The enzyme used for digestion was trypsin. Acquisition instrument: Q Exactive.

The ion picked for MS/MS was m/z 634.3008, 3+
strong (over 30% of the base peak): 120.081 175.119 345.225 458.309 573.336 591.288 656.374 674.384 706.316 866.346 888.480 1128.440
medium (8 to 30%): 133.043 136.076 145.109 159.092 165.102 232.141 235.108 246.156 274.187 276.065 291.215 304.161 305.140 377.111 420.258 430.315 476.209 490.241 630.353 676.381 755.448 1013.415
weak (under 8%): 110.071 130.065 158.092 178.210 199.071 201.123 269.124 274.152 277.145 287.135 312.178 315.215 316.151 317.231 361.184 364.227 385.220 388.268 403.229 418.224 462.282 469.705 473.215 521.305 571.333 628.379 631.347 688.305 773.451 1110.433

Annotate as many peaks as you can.
m/z 175.119: y1 +R
m/z 304.161: y2 +E
m/z 490.241: y3 +W
m/z 591.288: y4 +T
m/z 706.316: y5 +D
m/z 866.346: y6 +C(cam)
m/z 1013.415: y7 +F
m/z 1128.440: y8 +D
m/z 232.141: b1 +(itraq4)-S
m/z 345.225: b2 +L
m/z 458.309: b3 +L
m/z 573.336: b4 +D
m/z 674.384: b5 +T
m/z 773.451: b6 +V
m/z 888.480: b7 +D
m/z 158.092: y1-NH3
m/z 287.135: y2-NH3
m/z 473.215: y3-NH3
m/z 688.305: y5-H2O
m/z 1110.433: y8-H2O
m/z 656.374: b5-H2O
m/z 755.448: b6-H2O
m/z 317.231: a2
m/z 430.315: a3
m/z 201.123: int TV
m/z 276.065: int C(cam)D
m/z 316.151: int DTV
m/z 377.111: int C(cam)DT
m/z 120.081: immonium F
m/z 133.043: immonium C(cam)
m/z 159.092: immonium W
m/z 145.109: tag ion

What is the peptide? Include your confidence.
(itraq4)-SLLDTVDFC(cam)DTWER
Reliability: 0.99

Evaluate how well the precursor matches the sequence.
Against the calculated m/z of 634.3004, the error is +0.6 ppm.

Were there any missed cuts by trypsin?
Count: 0.